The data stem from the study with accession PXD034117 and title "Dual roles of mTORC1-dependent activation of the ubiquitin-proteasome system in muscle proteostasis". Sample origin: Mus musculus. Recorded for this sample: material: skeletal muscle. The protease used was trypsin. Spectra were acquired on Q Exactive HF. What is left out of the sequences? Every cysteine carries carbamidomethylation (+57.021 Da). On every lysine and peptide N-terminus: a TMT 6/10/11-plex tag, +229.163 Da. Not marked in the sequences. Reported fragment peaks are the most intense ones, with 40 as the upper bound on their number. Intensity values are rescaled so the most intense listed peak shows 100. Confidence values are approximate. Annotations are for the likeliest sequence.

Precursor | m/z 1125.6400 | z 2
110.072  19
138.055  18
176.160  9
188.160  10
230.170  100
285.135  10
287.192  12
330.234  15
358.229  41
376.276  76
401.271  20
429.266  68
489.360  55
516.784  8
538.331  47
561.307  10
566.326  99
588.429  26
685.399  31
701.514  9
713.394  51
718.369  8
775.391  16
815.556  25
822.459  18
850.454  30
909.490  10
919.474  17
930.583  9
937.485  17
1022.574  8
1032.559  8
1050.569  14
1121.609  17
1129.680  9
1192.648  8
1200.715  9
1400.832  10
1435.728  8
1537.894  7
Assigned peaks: 230.170 (cleaved tag), 566.326 (b4), 376.276 (y1), 429.266 (b3), 489.360 (y2), 713.394 (b5), 538.331 (a4), 358.229 (b2), 685.399 (a5), 850.454 (b6), 588.429 (y3), 815.556 (y5), 401.271 (a3), 110.072 (imm H), 822.459 (a6), 937.485 (b7), 1121.609 (b9), 919.474 (b7-H2O), 775.391 (b13^2+), 330.234 (a2), 1050.569 (b8), 287.192 (b1), 561.307 (b9^2+), 285.135 (int HF), 909.490 (a7), 1400.832 (y11), 701.514 (y4), 1129.680 (y8), 1200.715 (y9), 930.583 (y6), 718.369 (b12^2+), 1022.574 (a8), 1032.559 (b8-H2O), 1192.648 (b10), 516.784 (b8-H2O^2+), 1435.728 (b12), 1537.894 (y12)
Candidate peptides: {"GAAHFHSLAAQDNLVLK": "90%"}
Theoretical neutral mass: 2249.2686 Da
Matched intensity: 96%
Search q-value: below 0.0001
Protein: Nebulin-related-anchoring protein (Nrap, Q80XB4)
Residues: 340-356
Neutral mass: 2249.265 Da
Residues the ladder does not order: none